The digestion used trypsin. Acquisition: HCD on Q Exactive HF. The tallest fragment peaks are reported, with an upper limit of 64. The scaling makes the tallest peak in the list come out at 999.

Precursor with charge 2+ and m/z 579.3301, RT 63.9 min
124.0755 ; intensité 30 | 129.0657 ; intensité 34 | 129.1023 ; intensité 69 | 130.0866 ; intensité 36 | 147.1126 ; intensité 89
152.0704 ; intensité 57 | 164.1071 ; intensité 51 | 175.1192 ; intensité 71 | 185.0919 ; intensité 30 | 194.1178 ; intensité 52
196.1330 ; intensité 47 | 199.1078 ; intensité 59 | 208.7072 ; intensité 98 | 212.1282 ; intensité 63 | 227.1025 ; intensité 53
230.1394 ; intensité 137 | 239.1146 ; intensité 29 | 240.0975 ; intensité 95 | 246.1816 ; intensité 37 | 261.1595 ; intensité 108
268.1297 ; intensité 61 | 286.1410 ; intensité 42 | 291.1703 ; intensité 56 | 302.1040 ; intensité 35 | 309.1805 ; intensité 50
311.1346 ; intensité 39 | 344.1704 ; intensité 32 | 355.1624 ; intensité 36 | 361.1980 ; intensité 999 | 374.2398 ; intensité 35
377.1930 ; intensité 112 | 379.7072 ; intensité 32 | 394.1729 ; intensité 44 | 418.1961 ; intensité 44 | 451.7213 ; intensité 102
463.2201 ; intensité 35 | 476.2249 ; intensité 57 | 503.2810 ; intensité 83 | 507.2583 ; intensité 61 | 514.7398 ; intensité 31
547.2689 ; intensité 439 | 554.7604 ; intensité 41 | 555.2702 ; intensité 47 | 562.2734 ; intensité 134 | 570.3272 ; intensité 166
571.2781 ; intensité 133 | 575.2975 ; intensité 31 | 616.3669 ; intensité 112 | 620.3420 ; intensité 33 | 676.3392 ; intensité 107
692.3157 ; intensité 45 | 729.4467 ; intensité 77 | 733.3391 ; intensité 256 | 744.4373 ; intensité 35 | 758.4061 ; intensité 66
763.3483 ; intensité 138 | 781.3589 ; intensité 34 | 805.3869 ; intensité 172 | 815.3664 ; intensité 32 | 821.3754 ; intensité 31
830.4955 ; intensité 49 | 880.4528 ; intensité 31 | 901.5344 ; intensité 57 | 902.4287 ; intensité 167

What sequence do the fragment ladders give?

Converting the precursor at m/z 579.3301 (2+) to neutral mass gives 1156.646 Da.

y ladder from the C-terminus, baseline water + proton = 19.018:
y1 147.1126: +128.0948 = K
y3 374.2398: +227.1272 = a gap (could be A + R, or L/I + N, or Q + V, in either order)
y4 503.2810: +129.0412 = E
y5 616.3669: +113.0859 = L/I
y6 729.4467: +113.0798 = L/I
y7 830.4955: +101.0488 = T
y8 901.5344: +71.0389 = A
The gap from the last y ion to the whole peptide (MH+) is 256.12, which corresponds to possibly Q + Q

That gives (256.12 Da)ATLLE(227.1272 Da)K; these steps do not settle the rest. Each L may be isoleucine.

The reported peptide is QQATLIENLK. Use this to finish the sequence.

QQ weighs 256.117, for the gap of 256.12.
NL weighs 227.127, for the gap of 227.1272.
Its calculated mass is 1156.645 Da, and the precursor gives 1156.646.

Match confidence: firm
Fragment assignments: 147.1126 [y1], 374.2398 [y3], 503.2810 [y4], 616.3669 [y5], 729.4467 [y6], 830.4955 [y7], 901.5344 [y8], 129.1023 [y1-H2O], 130.0866 [y1-NH3], 239.1146 [b2-H2O], 240.0975 [b2-NH3], 311.1346 [b3-NH3], 880.4528 [b8-H2O], 570.3272 [parent-H2O++]